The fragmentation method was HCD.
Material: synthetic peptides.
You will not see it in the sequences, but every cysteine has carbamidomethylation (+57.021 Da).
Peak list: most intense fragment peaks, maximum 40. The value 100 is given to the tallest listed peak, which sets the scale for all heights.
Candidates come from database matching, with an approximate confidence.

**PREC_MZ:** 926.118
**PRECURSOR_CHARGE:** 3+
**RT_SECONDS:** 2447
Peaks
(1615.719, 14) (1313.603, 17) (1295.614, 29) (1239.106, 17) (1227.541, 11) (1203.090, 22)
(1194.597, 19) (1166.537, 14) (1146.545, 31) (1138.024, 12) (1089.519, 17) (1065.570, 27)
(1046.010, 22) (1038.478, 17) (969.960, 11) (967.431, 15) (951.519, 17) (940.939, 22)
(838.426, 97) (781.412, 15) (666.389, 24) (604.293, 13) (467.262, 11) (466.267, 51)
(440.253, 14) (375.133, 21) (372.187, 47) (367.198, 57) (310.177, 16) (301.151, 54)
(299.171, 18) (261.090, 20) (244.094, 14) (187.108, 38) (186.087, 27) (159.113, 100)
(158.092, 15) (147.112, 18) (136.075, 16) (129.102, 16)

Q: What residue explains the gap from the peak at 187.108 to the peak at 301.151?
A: The gap equals 114.043 and corresponds to asparagine (N), which has a residue mass of 114.043.

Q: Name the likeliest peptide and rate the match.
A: {"SVNALNSPLHQEYEENLGDSIVGYK": 0.99}

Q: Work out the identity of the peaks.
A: 147.112 (y1+) | 310.177 (y2+) | 367.198 (y3+) | 466.267 (y4+) | 666.389 (y6+) | 781.412 (y7+) | 838.426 (y8+) | 951.519 (y9+) | 1065.570 (y10+) | 1194.597 (y11+) | 1615.719 (y14+) | 940.939 (y16++) | 1046.010 (y18++) | 1089.519 (y19++) | 1146.545 (y20++) | 1203.090 (y21++) | 1295.614 (y23++) | 187.108 (b2+) | 301.151 (b3+) | 372.187 (b4+) | 969.960 (b17++) | 129.102 (y1-H2O+) | 1138.024 (y20-NH3++) | 467.262 (b5-H2O+) | 159.113 (a2+) | 158.092 (internal NA-CO) | 186.087 (internal NA) | 244.094 (internal EN) | 299.171 (internal NAL) | 136.075 (imm(Y))